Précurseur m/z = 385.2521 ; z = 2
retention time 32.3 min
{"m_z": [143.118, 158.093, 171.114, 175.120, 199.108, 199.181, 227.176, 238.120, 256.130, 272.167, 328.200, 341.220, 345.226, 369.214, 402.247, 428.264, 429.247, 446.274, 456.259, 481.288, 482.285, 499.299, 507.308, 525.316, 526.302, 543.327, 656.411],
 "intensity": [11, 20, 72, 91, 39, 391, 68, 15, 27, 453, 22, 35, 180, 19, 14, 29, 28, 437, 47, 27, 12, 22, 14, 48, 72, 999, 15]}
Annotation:
| m/z | ion |
|---|---|
| 175.12 | y1+ +R |
| 345.23 | y3+ +GI |
| 446.27 | y4+ +T |
| 543.33 | y5+ +P |
| 272.17 | y5++ |
| 656.41 | y6+ +L |
| 227.18 | b2+ +LL |
| 158.09 | y1-NH3+ |
| 328.20 | y3-NH3+ |
| 428.26 | y4-H2O+ |
| 429.25 | y4-NH3+ |
| 525.32 | y5-H2O+ |
| 526.30 | y5-NH3+ |
| 199.18 | a2+ |
| 143.12 | internal GI-CO |
| 171.11 | internal GI |
| 199.11 | internal PT |
| 238.12 | internal PTG-H2O |
| 256.13 | internal PTG |
| 369.21 | internal LPTG |
Peptide matches:
1. LLPTGIR 0.99
Modified residues: none
Monoisotopic mass: 768.4858 Da
Error: +5.0 ppm
Intensity explained: 95%
Bond coverage: 5 of 6
Observed mass: 768.490 Da

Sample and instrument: Biological source: Homo sapiens. Conditions of this sample: material: lens fiber cells; extract: urea-insoluble fraction; lens region: outer nucleus. The proteins underwent trypsin digestion. Instrument used: Q Exactive. Fragmentation used: HCD.